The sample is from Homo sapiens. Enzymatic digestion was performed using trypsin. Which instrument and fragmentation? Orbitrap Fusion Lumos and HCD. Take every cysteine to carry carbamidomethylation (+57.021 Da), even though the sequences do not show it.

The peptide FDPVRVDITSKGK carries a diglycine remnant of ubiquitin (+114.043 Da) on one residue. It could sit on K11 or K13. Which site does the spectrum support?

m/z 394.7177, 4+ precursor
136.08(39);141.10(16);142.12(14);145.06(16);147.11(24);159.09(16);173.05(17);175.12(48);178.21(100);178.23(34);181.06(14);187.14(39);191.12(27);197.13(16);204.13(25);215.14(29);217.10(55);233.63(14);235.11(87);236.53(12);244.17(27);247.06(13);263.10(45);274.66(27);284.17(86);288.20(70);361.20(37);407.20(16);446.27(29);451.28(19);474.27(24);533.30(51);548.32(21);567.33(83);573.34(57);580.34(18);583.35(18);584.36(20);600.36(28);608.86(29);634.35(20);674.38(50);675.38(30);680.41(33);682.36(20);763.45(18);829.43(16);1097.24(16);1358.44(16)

Modification at K11 explains y1 at 147.11 and y2 at 204.13; modification at K13 does not. The modification is on K11: FDPVRVDITSK(+114.04)GK.

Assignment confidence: 0.99
Peak assignments: 147.11 = y1; 204.13 = y2; 235.11 = a2; 263.10 = b2; 446.27 = y3; 533.30 = y4; 567.33 = PVRVD internal; 608.86 = y10++; 634.35 = y5; 680.41 = PVRVDI internal; 829.43 = b7